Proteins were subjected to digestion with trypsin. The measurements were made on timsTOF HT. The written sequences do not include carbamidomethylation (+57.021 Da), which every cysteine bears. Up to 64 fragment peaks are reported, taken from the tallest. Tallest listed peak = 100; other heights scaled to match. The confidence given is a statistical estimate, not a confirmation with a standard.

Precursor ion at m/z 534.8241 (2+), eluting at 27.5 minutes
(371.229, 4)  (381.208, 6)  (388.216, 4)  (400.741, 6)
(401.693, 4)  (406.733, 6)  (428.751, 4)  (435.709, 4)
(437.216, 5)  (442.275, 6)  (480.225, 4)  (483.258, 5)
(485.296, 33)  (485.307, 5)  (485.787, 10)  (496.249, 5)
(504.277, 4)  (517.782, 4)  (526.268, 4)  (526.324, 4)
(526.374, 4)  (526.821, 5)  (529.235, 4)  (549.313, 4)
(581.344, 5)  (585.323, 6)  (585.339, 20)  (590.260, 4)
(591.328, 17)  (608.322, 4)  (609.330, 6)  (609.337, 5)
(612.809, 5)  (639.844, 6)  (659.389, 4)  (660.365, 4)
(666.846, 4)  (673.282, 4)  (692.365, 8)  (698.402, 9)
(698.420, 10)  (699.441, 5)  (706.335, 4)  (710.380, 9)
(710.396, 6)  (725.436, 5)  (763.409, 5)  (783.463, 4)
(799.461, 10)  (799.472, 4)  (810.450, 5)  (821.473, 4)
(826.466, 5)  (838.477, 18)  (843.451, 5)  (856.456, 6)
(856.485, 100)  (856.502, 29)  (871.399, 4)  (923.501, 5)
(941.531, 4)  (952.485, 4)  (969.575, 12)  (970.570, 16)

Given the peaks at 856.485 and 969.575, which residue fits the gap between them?
The distance between the peaks is 113.090, which fits the residue mass of leucine or isoleucine (L/I), 113.084.

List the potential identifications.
{"VIGTLHSITK": "secure, 99%"}

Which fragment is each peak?
371.229 (b4), 428.751 (y8 2+), 485.296 (y9 2+), 585.339 (y5), 698.420 (y6), 799.472 (y7), 821.473 (b8), 838.477 (y8-H2O), 856.485 (y8), 969.575 (y9)

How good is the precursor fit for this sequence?
The deviation from the calculated m/z of 534.8242 is -0.2 ppm.